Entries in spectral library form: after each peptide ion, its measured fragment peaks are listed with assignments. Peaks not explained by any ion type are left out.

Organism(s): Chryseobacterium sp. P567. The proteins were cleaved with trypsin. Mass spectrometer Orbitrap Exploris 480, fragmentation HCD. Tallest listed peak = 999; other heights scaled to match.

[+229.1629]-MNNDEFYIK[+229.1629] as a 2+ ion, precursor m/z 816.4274
(120.081, 70) imm(F)
(136.076, 96) imm(Y)
(229.093, 15) internal NN
(230.170, 999) intact tag
(277.117, 17) internal EF
(333.216, 191) a(1)
(344.120, 14) internal NND
(359.248, 13) y(1)-NH3
(361.211, 273) b(1)
(376.276, 706) y(1)
(392.146, 16) internal DEF
(447.259, 39) a(2)
(473.163, 30) internal NNDE
(475.253, 155) b(2)
(489.359, 311) y(2)
(506.186, 15) internal NDEF
(561.301, 60) a(3)
(589.296, 100) b(3)
(652.423, 280) y(3)
(687.296, 46) b(4)-NH3
(704.323, 552) b(4)
(799.490, 228) y(4)
(805.370, 100) a(5)
(807.422, 75) precursor-H2O++
(807.915, 325) precursor-NH3++
(833.364, 381) b(5)
(910.521, 73) y(5)-H2O
(928.533, 303) y(5)
(952.437, 132) a(6)
(963.406, 25) b(6)-NH3
(980.433, 408) b(6)
(1025.550, 16) y(6)-H2O
(1043.559, 102) y(6)
(1115.501, 146) a(7)
(1125.483, 14) b(7)-H2O
(1126.470, 38) b(7)-NH3
(1140.571, 22) y(7)-NH3
(1143.496, 452) b(7)
(1157.603, 72) y(7)
(1228.590, 48) a(8)
(1239.555, 26) b(8)-NH3
(1254.616, 34) y(8)-NH3
(1256.580, 231) b(8)
(1271.648, 157) y(8)
ID confidence: near certain, 99%

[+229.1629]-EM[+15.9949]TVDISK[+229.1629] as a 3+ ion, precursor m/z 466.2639
(173.129, 43) internal TV-CO
(183.113, 22) internal TV-H2O
(201.123, 215) internal TV
(215.102, 30) internal VD
(229.119, 18) internal DI
(230.170, 239) intact tag
(331.217, 33) a(1)
(359.213, 174) b(1)
(376.276, 426) y(1)
(442.250, 53) b(2)-CH4SO
(445.297, 20) y(2)-H2O
(460.260, 35) precursor-H2O+++
(463.308, 999) y(2)
(506.248, 247) b(2)
(543.297, 100) b(3)-CH4SO
(558.378, 16) y(3)-H2O
(576.392, 229) y(3)
(579.301, 129) a(3)
(589.285, 174) b(3)-H2O
(607.296, 470) b(3)
(642.363, 26) b(4)-CH4SO
(673.413, 40) y(4)-H2O
(678.370, 37) a(4)
(688.359, 19) b(4)-H2O
(691.419, 547) y(4)
(706.365, 64) b(4)
(757.393, 246) b(5)-CH4SO
(803.381, 18) b(5)-H2O
(821.390, 269) b(5)
ID confidence: near certain, 99%

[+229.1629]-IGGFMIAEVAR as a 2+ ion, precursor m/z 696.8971
(112.087, 65) imm(R-NH3)
(120.081, 92) imm(F)
(143.118, 19) internal VA-CO
(157.108, 21) y(1)-H2O
(158.092, 107) y(1)-NH3
(171.113, 35) internal VA
(173.092, 15) internal AE-CO
(175.119, 582) y(1)
(185.128, 26) internal IA
(201.087, 71) internal AE
(229.130, 136) y(2)-NH3
(230.170, 999) intact tag
(246.156, 66) y(2)
(262.118, 34) internal GGF
(300.156, 32) internal AEV
(314.171, 29) internal IAE
(315.259, 306) a(1)
(328.198, 56) y(3)-NH3
(343.254, 288) b(1)
(345.224, 280) y(3)
(393.159, 49) internal GGFM
(400.276, 83) b(2)
(445.209, 19) internal MIAE
(457.297, 89) b(3)
(474.268, 29) y(4)
(528.279, 19) y(5)-NH3
(545.305, 82) y(5)
(576.371, 81) a(4)
(604.365, 260) b(4)
(658.388, 65) y(6)
(687.892, 40) precursor-H2O++
(707.409, 62) a(5)
(735.405, 652) b(5)
(789.428, 85) y(7)
(820.494, 61) a(6)
(848.489, 306) b(6)
(891.532, 21) a(7)
(919.527, 268) b(7)
(936.495, 50) y(8)
(993.517, 119) y(9)
(1020.574, 67) a(8)
(1048.568, 540) b(8)
(1050.539, 834) y(10)
(1119.639, 25) a(9)
(1147.637, 124) b(9)
ID confidence: near certain, 99%

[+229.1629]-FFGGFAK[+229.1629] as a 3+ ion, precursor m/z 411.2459
(120.081, 999) imm(F)
(230.170, 109) intact tag
(349.243, 30) a(1)
(376.275, 256) y(1)
(377.238, 83) b(1)
(447.312, 268) y(2)
(496.311, 15) a(2)
(524.306, 52) b(2)
(581.328, 101) b(3)
(594.380, 16) y(3)
(610.354, 48) a(4)
(638.349, 252) b(4)
(757.422, 53) a(5)
(785.417, 25) b(5)
ID confidence: near certain, 98%

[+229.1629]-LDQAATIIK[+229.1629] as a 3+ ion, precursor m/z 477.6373
(155.081, 37) internal AT-H2O
(173.092, 34) internal AT
(187.144, 139) internal TI-CO
(197.128, 38) internal TI-H2O
(215.138, 33) internal TI
(230.170, 241) intact tag
(245.183, 11) y(2)++
(315.260, 19) a(1)
(343.253, 61) b(1)
(359.249, 21) y(1)-NH3
(376.275, 781) y(1)
(458.281, 272) b(2)
(489.359, 999) y(2)
(558.344, 57) a(3)
(568.325, 11) b(3)-H2O
(569.313, 14) b(3)-NH3
(586.339, 514) b(3)
(602.442, 158) y(3)
(629.382, 101) a(4)
(640.348, 18) b(4)-NH3
(657.376, 493) b(4)
(685.473, 11) y(4)-H2O
(700.422, 46) a(5)
(703.491, 212) y(4)
(728.412, 255) b(5)
(756.513, 23) y(5)-H2O
(774.526, 30) y(5)
(801.464, 32) a(6)
(811.449, 258) b(6)-H2O
(829.459, 161) b(6)
(924.532, 19) b(7)-H2O
(942.545, 13) b(7)
ID confidence: near certain, 99%